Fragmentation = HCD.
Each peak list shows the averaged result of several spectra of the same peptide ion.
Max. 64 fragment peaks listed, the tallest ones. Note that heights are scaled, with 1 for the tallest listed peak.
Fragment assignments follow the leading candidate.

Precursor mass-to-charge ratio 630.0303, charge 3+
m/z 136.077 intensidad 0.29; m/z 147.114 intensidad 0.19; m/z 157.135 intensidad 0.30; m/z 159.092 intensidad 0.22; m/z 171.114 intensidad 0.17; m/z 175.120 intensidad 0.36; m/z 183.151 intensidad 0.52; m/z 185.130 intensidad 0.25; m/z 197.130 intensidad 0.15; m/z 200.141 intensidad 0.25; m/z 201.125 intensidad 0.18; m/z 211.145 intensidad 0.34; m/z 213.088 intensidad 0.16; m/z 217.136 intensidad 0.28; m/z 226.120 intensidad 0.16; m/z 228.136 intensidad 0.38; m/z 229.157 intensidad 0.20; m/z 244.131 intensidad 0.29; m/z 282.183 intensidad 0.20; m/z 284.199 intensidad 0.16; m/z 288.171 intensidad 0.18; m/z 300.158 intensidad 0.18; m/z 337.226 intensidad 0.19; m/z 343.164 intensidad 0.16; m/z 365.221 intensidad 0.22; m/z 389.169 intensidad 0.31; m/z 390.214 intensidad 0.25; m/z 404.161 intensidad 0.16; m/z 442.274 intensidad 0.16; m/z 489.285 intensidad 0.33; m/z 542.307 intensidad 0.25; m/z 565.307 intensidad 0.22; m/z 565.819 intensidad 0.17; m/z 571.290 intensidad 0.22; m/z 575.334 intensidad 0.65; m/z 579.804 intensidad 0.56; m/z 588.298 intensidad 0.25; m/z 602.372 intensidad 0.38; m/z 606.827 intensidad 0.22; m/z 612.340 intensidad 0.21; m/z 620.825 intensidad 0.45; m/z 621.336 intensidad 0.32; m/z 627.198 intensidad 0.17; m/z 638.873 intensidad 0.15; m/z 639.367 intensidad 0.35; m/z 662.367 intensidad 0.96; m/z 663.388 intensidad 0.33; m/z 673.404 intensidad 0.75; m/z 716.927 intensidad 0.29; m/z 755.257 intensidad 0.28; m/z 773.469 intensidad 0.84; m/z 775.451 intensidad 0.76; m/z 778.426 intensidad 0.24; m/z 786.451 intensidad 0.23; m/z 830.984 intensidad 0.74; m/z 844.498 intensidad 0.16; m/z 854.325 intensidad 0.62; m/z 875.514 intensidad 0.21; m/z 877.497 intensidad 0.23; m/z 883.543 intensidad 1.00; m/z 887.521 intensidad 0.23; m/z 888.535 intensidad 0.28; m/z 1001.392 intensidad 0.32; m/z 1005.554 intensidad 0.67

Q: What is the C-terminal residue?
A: Arginine, i.e. R.

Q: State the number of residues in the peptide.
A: A total of 18 residues.

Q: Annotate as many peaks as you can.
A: [(175.120, "y1 +R"), (390.214, "y4 +SGA"), (489.285, "y5 +V"), (602.372, "y6 +L"), (673.404, "y7 +A"), (883.543, "y9 +PL"), (442.274, "y9++"), (638.873, "y13++"), (716.927, "y14++ +R"), (773.469, "y15++ +I"), (830.984, "y16++ +D"), (887.521, "y17++ +L"), (228.136, "b2 +[Carbamyl]-AL"), (343.164, "b3 +D"), (877.497, "b8"), (1005.554, "b9 +Q"), (200.141, "a2"), (226.120, "internal-VSG-H2O"), (244.131, "internal-VSG"), (282.183, "internal-PLA"), (284.199, "internal-ALV")]

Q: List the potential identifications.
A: [Carbamyl]-ALDIRPPAQPLALVSGAR
Certainty: 0.99

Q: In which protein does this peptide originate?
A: Outer membrane protein assembly factor BamC (bamC, P0A903), residues 79 to 96.